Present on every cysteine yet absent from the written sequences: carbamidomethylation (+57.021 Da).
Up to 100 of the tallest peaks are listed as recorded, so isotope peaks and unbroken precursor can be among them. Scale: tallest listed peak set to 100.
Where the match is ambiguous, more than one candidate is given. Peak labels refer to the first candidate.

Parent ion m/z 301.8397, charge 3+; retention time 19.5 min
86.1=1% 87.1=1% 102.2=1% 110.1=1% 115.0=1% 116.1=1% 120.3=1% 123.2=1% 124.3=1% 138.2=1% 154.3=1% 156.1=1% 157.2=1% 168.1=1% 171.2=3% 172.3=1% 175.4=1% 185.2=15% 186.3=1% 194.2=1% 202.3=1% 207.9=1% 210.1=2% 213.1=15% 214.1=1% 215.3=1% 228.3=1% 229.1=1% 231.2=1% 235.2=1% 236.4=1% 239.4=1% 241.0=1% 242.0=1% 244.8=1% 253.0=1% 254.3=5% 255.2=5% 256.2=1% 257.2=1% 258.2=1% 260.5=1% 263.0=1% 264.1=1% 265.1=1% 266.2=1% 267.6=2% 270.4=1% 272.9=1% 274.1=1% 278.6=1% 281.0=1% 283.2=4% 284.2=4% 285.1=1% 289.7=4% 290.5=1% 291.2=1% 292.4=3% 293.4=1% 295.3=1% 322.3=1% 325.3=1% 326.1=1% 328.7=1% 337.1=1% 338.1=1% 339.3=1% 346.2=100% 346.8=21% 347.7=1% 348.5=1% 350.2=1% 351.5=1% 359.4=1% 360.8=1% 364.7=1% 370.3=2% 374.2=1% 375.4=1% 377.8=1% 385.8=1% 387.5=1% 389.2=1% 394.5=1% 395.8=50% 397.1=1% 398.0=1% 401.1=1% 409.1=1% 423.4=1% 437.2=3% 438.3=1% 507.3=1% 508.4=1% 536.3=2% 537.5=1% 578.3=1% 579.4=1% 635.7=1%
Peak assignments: y6^2+ = 346.2 | y7^2+ = 395.8 | b2 = 213.1 | a2 = 185.2 | y2 = 255.2 | y4^2+ = 254.3 | y5^2+ = 289.7
Proposed peptide: IVLAHDVH, firm
Modified residues: none; Molecular formula: C41H66N12O11; Calculated monoisotopic mass: 902.4974 Da; Backbone bonds with an ion: 5 of 7; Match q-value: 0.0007; Observed mass: 902.497 Da; Cleavage: one end was not made by the enzyme; Order taken from the database: H5-D6, V7-H8

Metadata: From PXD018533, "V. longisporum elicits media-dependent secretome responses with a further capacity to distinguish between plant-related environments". The sample material stems from Verticillium longisporum. The study compares the secreted proteins (exoproteome) of the vascular plant pathogen Verticillium longisporum grown in different media, including non-plant media, pectin-rich simulated xylem medium and xylem sap extracted from Brassica napus. Pre-grown mycelium was shifted into each medium for four days, and supernatant proteins were analysed by gel-based label-free LC-MS/MS. Recorded for this sample: strain: Vl43; material: culture supernatant (exoproteome); medium: simulated xylem medium; time: 4 days in test medium after 4 days pre-culture. The proteins underwent trypsin digestion. Instrument = LTQ Orbitrap Velos; fragmentation = CID. Expect fragment mass errors of up to 0.5 m/z.